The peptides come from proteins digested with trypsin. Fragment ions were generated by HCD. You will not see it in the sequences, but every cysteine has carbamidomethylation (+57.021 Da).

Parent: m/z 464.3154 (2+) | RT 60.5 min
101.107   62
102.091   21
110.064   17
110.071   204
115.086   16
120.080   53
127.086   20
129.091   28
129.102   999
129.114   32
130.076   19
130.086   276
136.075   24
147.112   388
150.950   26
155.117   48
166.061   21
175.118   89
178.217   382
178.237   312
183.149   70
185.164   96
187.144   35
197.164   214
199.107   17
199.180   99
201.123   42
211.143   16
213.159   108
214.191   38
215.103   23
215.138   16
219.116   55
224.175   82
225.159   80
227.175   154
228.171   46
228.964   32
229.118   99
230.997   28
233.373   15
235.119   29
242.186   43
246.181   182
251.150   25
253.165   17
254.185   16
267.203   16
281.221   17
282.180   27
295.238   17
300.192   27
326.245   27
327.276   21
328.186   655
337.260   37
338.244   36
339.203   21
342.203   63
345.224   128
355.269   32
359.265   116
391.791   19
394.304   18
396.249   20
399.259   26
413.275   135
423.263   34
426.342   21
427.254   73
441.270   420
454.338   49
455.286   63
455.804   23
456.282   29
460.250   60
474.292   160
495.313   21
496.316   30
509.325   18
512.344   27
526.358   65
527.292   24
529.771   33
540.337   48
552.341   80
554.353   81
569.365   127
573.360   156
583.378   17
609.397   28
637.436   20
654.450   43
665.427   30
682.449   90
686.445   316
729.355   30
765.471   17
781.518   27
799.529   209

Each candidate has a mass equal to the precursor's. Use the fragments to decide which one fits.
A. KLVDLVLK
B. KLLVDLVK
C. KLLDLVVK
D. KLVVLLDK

It's B: KLLVDLVK.

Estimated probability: 99%
Peak annotations:
* 101.107 = a1
* 129.102 = y1-H2O
* 130.086 = y1-NH3
* 147.112 = y1
* 214.191 = a2
* 224.175 = b2-H2O
* 225.159 = b2-NH3
* 228.171 = y2-H2O
* 242.186 = b2
* 246.181 = y2
* 326.245 = LLV internal
* 327.276 = a3
* 328.186 = LVD internal
* 337.260 = b3-H2O
* 338.244 = b3-NH3
* 355.269 = b3
* 359.265 = y3
* 426.342 = a4
* 427.254 = VDLV internal
* 441.270 = LLVD internal
* 454.338 = b4
* 455.804 = prec-NH3^2
* 456.282 = y4-H2O
* 474.292 = y4
* 552.341 = b5-NH3
* 569.365 = b5
* 573.360 = y5
* 654.450 = a6
* 665.427 = b6-NH3
* 682.449 = b6
* 686.445 = y6
* 781.518 = b7
* 799.529 = y7